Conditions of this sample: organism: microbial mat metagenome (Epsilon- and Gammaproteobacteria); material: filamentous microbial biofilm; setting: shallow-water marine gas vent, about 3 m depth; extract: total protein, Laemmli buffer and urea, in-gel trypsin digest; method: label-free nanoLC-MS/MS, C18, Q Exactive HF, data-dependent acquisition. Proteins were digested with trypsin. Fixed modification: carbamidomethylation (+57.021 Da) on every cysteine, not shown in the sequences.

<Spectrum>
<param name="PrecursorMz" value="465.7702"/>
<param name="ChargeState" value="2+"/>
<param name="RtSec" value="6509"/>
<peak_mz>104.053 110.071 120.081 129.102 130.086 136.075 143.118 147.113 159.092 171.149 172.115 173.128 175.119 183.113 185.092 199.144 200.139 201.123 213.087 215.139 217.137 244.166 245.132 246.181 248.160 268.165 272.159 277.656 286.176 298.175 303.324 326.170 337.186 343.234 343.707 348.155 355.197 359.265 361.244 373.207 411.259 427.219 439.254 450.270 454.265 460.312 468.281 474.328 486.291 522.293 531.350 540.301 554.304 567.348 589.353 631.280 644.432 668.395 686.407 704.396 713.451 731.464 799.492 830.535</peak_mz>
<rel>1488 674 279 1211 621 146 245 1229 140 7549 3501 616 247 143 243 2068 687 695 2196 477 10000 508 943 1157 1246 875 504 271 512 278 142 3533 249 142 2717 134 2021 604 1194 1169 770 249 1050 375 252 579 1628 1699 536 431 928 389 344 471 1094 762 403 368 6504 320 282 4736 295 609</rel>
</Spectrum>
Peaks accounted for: immonium M (104.053), y1-H2O (129.102), y1-NH3 (130.086), y1 (147.113), a2 (217.137), b2 (245.132), y2 (248.160), y5-H2O++ (286.176), internal LPD (326.170), y3-H2O (343.234), y6++ (343.707), y3 (361.244), internal LPDI (439.254), y4 (474.328), internal PDILT (540.301), y5 (589.353), y6-H2O (668.395), y6 (686.407), y7 (799.492)
Rank 1: MLPDILTK
Probability correct: 99%
Modified residues: none; Precursor mass error: +0.3 ppm; Matched intensity: 47%; Cleavages seen: 7 of 7; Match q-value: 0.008; Order not shown by the fragments: none